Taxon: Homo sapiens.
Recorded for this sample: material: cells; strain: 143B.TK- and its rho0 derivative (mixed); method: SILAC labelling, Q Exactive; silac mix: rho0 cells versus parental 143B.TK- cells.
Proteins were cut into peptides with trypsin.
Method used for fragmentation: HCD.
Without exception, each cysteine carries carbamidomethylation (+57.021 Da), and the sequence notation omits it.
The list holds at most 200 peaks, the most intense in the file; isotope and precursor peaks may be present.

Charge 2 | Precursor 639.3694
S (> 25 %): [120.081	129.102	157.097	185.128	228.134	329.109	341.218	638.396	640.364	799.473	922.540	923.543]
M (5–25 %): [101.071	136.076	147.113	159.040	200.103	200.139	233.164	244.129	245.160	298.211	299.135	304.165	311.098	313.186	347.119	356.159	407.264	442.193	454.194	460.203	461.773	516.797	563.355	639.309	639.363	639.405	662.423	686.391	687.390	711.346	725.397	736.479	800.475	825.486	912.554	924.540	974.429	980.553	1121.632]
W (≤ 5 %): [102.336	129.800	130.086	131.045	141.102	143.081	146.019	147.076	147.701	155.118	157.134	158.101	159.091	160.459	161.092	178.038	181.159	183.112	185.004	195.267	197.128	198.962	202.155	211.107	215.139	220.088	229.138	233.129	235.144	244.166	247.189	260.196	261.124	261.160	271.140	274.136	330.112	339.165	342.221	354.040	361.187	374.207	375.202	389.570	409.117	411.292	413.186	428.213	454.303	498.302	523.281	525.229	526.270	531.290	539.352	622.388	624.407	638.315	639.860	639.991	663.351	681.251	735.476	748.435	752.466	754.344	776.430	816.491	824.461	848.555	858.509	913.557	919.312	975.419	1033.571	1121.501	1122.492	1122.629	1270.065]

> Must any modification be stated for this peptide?
Yes, list carbamylation on the N-terminus.

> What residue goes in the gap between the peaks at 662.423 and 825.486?
The residue matching the gap of 163.063 is tyrosine (Y), residue mass 163.063.

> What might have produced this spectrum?
[Carbamyl]-LAQPYVGVFLK [90%]

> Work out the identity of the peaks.
y(1) = 147.11; y(2) = 260.20; y(3) = 407.26; y(5) = 563.36; y(6) = 662.42; y(7) = 825.49; y(8) = 922.54; y(8)²⁺ = 461.77; y(10) = 1121.63; b(1) = 157.10; b(2) = 228.13; y(1)-NH3 = 130.09; y(9)-NH3 = 1033.57; b(3)-NH3 = 339.17; a(1) = 129.10; a(2) = 200.14; parent²⁺ = 639.36; internal-AQ = 200.10; internal-PY-CO = 233.13; internal-FL-CO = 233.16; internal-PY = 261.12; internal-FL = 261.16; internal-GVF = 304.17; internal-PYVGVF = 663.35; immonium Q = 101.07; immonium F = 120.08; immonium Y = 136.08; b(1) 13C = 158.10; b(2) 13C = 229.14; parent²⁺ 13C = 639.86; y(8) 13C = 923.54; y(8) 13C2 = 924.54; y(10) 13C = 1122.63

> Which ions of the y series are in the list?
y1, y2, y3, y5, y6, y7, y8 and y10.